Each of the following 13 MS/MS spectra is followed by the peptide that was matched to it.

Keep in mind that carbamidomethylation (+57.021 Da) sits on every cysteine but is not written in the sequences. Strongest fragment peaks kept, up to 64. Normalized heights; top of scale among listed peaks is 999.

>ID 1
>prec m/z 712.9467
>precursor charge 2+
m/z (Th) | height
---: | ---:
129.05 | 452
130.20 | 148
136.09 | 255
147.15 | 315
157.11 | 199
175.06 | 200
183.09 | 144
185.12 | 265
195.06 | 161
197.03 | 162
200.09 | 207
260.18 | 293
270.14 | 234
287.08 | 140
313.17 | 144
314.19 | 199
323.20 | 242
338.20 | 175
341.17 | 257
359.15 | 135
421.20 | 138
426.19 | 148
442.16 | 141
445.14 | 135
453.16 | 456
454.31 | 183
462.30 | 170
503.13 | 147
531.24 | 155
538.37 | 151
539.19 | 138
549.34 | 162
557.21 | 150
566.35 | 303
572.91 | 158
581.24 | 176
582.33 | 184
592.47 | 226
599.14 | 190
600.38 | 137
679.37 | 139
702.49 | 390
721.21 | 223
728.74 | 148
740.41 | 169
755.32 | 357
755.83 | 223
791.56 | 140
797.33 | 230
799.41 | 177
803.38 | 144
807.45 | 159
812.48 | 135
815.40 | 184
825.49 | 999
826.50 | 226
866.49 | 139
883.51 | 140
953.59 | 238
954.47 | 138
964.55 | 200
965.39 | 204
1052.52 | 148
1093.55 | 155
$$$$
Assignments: 147.15 y1 | 260.18 y2 | 825.49 y8 | 953.59 y9 | 185.12 b2 | 359.15 b4 | 600.38 b6 | 1052.52 b11 | 129.05 y1-H2O | 341.17 b4-H2O | 582.33 b6-H2O | 679.37 b7-H2O | 964.55 b10-NH3 | 157.11 a2 | 826.50 y8 13C | 954.47 y9 13C
Call: ALSSIKPVANAIIK
P(correct): 0.99

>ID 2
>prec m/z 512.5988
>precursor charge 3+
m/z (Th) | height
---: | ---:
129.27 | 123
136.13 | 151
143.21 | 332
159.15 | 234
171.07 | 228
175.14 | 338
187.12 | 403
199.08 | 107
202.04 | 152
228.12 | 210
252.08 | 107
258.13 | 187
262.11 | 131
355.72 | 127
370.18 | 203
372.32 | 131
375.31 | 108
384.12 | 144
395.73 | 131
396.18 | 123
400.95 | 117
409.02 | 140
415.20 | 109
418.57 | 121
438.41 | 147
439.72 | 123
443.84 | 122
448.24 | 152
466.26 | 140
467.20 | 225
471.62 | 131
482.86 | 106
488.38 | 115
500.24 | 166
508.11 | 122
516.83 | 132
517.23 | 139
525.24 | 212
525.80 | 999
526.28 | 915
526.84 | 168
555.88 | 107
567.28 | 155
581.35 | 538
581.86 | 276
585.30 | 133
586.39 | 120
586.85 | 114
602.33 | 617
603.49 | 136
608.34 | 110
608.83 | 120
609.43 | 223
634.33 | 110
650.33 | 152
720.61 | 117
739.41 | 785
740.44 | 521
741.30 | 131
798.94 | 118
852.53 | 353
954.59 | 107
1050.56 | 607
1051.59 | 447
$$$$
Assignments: 175.14 y1 | 488.38 y4 | 602.33 y5 | 739.41 y6 | 370.18 y6++ | 852.53 y7 | 1050.56 y9 | 525.80 y9++ | 171.07 b2 | 228.12 b3 | 525.24 b10++ | 585.30 y5-NH3 | 581.35 y10-H2O++ | 143.21 a2 | 603.49 y5 13C | 1051.59 y9 13C
Call: VAGEEPTIHNAIER
P(correct): 0.99

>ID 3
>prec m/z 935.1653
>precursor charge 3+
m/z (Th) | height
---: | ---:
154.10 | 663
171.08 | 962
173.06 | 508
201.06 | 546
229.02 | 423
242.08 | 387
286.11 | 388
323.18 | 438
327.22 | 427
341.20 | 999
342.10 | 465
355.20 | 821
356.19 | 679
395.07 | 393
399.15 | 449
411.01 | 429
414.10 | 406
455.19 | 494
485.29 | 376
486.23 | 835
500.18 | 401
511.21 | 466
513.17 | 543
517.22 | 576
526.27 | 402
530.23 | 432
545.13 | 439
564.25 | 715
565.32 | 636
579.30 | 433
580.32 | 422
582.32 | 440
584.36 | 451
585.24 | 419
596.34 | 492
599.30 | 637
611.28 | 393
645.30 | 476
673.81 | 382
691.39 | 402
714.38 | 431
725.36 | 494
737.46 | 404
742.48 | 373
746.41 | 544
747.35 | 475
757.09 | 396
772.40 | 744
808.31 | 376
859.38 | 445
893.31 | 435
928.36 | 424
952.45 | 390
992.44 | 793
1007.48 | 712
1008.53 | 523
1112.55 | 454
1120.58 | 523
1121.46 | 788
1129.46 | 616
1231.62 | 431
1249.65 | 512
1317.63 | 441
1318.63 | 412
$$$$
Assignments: 517.22 y4 | 645.30 y5 | 746.41 y6 | 893.31 y7 | 1007.48 y8 | 1120.58 y9 | 772.40 b8 | 859.38 b9 | 1129.46 b12 | 1008.53 y8 13C
Call: GTSVEQVASQAAISLLQLNFTQEQLK
P(correct): 0.90

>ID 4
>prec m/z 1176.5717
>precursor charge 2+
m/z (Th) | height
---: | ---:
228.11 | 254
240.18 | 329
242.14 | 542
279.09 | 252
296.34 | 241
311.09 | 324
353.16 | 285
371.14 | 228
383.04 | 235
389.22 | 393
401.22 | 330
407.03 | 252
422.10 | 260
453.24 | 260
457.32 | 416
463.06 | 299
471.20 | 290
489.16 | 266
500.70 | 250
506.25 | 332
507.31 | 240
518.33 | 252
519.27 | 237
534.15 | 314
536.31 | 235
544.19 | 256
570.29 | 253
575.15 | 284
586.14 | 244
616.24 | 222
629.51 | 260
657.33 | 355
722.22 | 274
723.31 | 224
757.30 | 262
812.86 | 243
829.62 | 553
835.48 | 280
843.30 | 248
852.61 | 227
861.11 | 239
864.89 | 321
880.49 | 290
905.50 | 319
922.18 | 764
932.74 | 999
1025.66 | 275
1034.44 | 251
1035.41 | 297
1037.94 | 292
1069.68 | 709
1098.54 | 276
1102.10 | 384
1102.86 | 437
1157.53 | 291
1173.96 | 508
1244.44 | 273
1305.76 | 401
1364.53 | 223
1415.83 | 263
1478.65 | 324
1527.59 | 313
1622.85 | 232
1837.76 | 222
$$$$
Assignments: 389.22 y3 | 536.31 y4 | 905.50 y8 | 1034.44 y9 | 1478.65 y13 | 242.14 b3 | 371.14 b4 | 534.15 b5 | 518.33 y4-H2O | 616.24 y11-H2O++ | 353.16 b4-H2O | 506.25 a5
Call: GALEYLNLDNSQEAIANM(ox)LEK
P(correct): 0.90

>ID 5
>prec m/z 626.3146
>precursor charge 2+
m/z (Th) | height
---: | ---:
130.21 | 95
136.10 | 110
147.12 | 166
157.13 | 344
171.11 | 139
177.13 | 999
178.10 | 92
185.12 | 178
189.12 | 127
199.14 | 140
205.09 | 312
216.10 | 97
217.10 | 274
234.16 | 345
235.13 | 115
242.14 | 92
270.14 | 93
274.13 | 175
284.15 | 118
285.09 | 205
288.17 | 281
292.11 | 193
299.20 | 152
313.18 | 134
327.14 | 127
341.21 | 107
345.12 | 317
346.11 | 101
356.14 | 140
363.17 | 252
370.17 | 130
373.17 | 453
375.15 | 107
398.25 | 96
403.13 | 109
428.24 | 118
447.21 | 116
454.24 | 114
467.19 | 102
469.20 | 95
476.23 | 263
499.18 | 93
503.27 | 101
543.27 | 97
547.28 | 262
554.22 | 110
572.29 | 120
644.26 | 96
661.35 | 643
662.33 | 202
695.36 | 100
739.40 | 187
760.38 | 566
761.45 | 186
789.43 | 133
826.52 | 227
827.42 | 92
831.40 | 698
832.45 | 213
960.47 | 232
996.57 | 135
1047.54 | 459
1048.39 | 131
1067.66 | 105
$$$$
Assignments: 147.12 y1 | 234.16 y2 | 363.17 y3 | 476.23 y4 | 547.28 y5 | 661.35 y6 | 760.38 y7 | 831.40 y8 | 960.47 y9 | 1047.54 y10 | 205.09 b2 | 292.11 b3 | 216.10 y2-H2O | 217.10 y2-NH3 | 345.12 y3-H2O | 644.26 y6-NH3 | 274.13 b3-H2O | 403.13 b4-H2O | 177.13 a2 | 662.33 y6 13C | 761.45 y7 13C | 832.45 y8 13C | 1048.39 y10 13C
Call: GFSEAVNALESK
P(correct): 0.99

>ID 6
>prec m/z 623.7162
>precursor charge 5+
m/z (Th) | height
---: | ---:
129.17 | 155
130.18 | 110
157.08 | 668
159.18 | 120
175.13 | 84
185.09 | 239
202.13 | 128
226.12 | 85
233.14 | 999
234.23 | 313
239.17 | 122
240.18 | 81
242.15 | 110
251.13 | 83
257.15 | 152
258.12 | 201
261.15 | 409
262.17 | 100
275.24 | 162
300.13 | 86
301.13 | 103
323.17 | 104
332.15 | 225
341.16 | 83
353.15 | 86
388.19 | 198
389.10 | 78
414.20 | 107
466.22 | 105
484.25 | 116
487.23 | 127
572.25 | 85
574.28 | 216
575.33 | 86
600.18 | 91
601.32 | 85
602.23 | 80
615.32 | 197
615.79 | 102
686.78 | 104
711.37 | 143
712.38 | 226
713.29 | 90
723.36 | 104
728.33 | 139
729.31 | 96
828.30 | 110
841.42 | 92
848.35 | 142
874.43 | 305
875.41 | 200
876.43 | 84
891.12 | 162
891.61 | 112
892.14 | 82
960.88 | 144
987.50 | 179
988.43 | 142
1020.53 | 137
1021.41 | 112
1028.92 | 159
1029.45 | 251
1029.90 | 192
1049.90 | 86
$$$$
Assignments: 275.24 y2 | 388.19 y3 | 574.28 y4 | 711.37 y5 | 874.43 y6 | 987.50 y7 | 615.32 y9++ | 960.88 y15++ | 1029.45 y16++ | 261.15 b2 | 332.15 b3 | 257.15 y2-H2O | 258.12 y2-NH3 | 233.14 a2 | 159.18 Imm-W | 575.33 y4 13C | 875.41 y6 13C | 988.43 y7 13C
Call: FIAISNGELIHTEESEDNKIYHWIQK
P(correct): 0.99

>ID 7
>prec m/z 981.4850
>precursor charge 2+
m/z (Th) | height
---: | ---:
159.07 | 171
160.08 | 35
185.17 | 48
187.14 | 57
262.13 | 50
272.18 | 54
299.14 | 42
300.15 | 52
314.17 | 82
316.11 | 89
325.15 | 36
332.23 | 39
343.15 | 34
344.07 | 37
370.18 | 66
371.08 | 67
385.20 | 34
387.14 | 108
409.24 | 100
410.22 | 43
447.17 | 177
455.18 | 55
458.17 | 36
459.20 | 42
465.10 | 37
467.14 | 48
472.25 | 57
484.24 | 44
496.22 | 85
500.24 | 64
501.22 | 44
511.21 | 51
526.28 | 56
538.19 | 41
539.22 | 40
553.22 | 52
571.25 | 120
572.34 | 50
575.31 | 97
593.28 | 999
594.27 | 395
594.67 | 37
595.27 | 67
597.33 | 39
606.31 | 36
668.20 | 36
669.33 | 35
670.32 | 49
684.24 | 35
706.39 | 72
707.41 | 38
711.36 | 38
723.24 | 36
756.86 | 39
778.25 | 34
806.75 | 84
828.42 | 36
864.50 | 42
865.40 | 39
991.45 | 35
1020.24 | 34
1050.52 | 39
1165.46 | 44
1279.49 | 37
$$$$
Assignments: 262.13 y2 | 409.24 y3 | 496.22 y4 | 593.28 y5 | 706.39 y6 | 864.50 y8 | 1050.52 y10 | 185.17 b2 | 371.08 b3 | 500.24 b4 | 571.25 b5 | 684.24 b6 | 575.31 y5-H2O | 553.22 b5-H2O | 343.15 a3 | 472.25 a4 | 159.07 Imm-W | 572.34 b5 13C | 594.27 y5 13C | 707.41 y6 13C
Call: ALWEAINNADSAIPSFDK
P(correct): 0.99

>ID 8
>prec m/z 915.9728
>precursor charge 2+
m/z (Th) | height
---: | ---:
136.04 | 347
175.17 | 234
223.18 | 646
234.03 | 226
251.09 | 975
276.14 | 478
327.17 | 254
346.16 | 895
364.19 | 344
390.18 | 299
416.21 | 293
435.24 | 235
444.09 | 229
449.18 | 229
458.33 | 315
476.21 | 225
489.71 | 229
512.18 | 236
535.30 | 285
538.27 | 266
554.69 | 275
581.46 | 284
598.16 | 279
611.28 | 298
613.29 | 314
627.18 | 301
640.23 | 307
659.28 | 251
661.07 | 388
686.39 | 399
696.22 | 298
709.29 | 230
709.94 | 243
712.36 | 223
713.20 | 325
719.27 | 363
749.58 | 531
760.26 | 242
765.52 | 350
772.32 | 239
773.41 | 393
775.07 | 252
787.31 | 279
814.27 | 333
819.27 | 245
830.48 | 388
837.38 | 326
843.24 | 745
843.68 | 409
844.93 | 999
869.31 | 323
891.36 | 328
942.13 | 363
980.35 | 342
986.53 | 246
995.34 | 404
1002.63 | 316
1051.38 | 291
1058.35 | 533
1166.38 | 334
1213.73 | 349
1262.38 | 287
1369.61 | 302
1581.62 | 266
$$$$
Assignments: 276.14 y2 | 476.21 y4 | 613.29 y5 | 1058.35 y10 | 611.28 y11++ | 251.09 b2 | 364.19 b3 | 773.41 b6 | 346.16 b3-H2O | 223.18 a2 | 435.24 a4 | 136.04 Imm-Y
Call: HLIVFYTDASAHSLEK
P(correct): 0.99

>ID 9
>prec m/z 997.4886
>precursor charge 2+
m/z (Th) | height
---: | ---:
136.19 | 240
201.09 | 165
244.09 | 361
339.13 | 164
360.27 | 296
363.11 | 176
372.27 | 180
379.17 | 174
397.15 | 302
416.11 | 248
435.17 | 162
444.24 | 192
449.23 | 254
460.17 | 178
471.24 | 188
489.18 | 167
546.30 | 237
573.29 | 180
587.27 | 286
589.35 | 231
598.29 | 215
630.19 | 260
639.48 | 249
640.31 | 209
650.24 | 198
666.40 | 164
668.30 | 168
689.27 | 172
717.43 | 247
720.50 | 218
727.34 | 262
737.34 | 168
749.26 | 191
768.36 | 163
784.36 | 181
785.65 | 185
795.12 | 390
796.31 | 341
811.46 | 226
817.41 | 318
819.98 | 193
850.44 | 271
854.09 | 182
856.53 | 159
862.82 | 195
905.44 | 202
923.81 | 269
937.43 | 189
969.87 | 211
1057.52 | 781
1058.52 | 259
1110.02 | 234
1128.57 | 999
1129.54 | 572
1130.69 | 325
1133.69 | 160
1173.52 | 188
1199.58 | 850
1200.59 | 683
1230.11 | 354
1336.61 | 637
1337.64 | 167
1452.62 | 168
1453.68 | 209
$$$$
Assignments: 360.27 y4 | 489.18 y5 | 1057.52 y11 | 1128.57 y12 | 1199.58 y13 | 1336.61 y14 | 244.09 b2 | 795.12 b6 | 937.43 b8 | 639.48 b12++ | 471.24 y5-H2O | 339.13 b3-H2O | 717.43 y7 or y15-H2O++ | 1058.52 y11 13C | 1129.54 y12 13C | 1200.59 y13 13C | 1337.64 y14 13C
Call: ENIWDHAAGAIVVEEAGGR
P(correct): 0.99

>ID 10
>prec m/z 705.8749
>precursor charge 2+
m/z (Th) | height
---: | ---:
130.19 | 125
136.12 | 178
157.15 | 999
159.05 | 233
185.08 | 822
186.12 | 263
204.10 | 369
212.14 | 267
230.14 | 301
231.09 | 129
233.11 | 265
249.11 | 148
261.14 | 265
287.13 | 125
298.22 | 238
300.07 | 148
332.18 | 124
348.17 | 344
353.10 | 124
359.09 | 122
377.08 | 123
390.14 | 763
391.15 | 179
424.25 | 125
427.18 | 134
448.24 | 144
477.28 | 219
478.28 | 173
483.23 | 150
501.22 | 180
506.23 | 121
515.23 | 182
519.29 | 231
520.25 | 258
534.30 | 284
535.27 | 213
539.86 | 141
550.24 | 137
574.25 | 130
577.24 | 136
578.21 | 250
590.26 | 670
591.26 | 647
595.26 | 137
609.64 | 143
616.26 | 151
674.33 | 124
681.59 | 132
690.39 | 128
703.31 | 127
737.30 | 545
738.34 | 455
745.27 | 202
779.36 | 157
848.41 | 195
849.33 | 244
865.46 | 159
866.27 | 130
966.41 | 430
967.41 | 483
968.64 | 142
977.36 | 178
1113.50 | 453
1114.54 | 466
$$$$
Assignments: 204.10 y2 | 390.14 y3 | 519.29 y4 | 590.26 y5 | 737.30 y6 | 865.46 y7 | 966.41 y8 | 1113.50 y9 | 185.08 b2 | 298.22 b3 | 674.33 b6 | 501.22 y4-H2O | 848.41 y7-NH3 | 427.18 b4-H2O | 157.15 a2 | 159.05 Imm-W | 391.15 y3 13C
Call: AIIFTQFAEWGK
P(correct): 0.99

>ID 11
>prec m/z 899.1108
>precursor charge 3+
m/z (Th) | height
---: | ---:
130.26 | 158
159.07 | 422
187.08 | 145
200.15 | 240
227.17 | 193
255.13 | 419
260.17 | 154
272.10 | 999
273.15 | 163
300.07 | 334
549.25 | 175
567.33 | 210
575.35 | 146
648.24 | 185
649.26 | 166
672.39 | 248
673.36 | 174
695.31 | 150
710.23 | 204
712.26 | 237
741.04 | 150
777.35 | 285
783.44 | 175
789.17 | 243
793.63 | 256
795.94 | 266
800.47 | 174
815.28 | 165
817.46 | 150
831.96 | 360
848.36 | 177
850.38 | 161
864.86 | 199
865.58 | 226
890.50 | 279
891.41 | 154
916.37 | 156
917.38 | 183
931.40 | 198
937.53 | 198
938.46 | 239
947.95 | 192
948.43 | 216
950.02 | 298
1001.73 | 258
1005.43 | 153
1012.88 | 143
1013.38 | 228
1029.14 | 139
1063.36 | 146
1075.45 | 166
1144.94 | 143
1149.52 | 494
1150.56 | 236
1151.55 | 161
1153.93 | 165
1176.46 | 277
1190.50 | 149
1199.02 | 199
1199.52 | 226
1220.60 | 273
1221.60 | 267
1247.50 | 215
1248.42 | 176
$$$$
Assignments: 260.17 y2 | 187.08 y3++ | 672.39 y6 | 800.47 y7 | 937.53 y8 | 1149.52 y10 | 575.35 y10++ | 1220.60 y11 | 741.04 y13++ | 1005.43 y17++ | 1199.02 y21++ | 300.07 b2 | 948.43 b16++ | 1012.88 b17++ | 783.44 y7-NH3 | 272.10 a2 | 931.40 y16++ or b8-H2O | 159.07 Imm-W | 1150.56 y10 13C
Call: WLTDNGFDHEFLAPDHQGIEIIK
P(correct): 0.99

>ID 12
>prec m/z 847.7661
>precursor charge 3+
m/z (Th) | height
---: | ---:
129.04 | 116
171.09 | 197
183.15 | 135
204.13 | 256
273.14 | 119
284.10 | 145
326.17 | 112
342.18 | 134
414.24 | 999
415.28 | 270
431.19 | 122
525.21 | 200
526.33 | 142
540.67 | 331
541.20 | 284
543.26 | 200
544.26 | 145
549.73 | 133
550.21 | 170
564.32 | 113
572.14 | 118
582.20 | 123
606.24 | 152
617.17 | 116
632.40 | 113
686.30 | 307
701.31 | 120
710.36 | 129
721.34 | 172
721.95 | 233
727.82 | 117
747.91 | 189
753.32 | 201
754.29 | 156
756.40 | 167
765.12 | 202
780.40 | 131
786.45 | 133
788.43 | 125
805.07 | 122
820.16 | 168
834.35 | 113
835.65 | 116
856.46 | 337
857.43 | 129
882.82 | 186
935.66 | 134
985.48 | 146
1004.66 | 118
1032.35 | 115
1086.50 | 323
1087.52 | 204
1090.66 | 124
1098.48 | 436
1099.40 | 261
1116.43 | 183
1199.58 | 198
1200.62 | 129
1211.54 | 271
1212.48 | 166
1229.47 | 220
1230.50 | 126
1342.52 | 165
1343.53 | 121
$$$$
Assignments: 204.13 y2 | 414.24 y4 | 543.26 y5 | 856.46 y8 | 985.48 y9 | 1086.50 y10 | 1199.58 y11 | 747.91 y21+++ | 1116.43 b10 | 1229.47 b11 | 1342.52 b12 | 129.04 y1-H2O | 525.21 y5-H2O | 284.10 b2-NH3 | 1098.48 b10-H2O | 1211.54 b11-H2O | 606.24 b11-H2O++ | 834.35 b15-H2O++ | 273.14 a2 | 415.28 y4 13C | 857.43 y8 13C | 1087.52 y10 13C | 1200.62 y11 13C | 1212.48 b11-H2O 13C | 1230.50 b11 13C | 1343.53 b12 13C
Call: NWTTHNSSSTILLTEAEIEPLGK
P(correct): 0.90

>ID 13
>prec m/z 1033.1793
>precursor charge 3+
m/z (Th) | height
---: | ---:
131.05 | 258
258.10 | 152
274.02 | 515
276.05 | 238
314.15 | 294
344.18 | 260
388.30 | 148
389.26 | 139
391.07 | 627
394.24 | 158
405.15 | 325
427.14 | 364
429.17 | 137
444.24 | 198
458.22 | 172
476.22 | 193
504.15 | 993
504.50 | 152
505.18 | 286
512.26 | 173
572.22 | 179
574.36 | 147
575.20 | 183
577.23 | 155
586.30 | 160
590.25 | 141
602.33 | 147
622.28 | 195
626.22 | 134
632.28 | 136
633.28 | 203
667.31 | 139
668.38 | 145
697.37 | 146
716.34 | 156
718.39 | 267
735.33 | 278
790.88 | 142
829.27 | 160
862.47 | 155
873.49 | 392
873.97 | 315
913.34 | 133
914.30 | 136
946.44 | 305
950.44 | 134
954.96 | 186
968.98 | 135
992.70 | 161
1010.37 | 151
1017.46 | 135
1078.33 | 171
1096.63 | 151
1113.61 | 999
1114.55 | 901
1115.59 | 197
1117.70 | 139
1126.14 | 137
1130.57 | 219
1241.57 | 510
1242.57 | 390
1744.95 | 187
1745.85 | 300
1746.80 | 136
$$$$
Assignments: 388.30 y4 | 574.36 y6 | 718.39 y8 | 1113.61 y12 | 1744.95 y17 | 954.96 y18++ | 1126.14 y21++ | 274.02 b2 | 504.15 b4 | 314.15 y3-NH3 | 1096.63 y12-NH3 | 829.27 b7-H2O | 1241.57 y13 or y23++
Call: LCDDIETTLEYPCFVKPANLGSSVGIAK
P(correct): 0.90

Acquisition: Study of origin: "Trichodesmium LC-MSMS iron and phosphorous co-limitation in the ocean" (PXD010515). Sample from Trichodesmium erythraeum IMS101. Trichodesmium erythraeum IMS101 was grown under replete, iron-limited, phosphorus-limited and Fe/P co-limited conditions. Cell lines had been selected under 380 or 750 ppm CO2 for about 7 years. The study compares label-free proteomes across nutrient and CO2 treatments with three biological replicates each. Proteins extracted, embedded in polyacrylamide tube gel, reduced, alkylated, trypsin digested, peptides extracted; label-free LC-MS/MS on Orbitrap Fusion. The sample: strain: IMS101. Proteolytic enzyme: trypsin. The instrument used was Orbitrap Fusion. Low-resolution MS/MS; allow 0.5 m/z on fragment masses.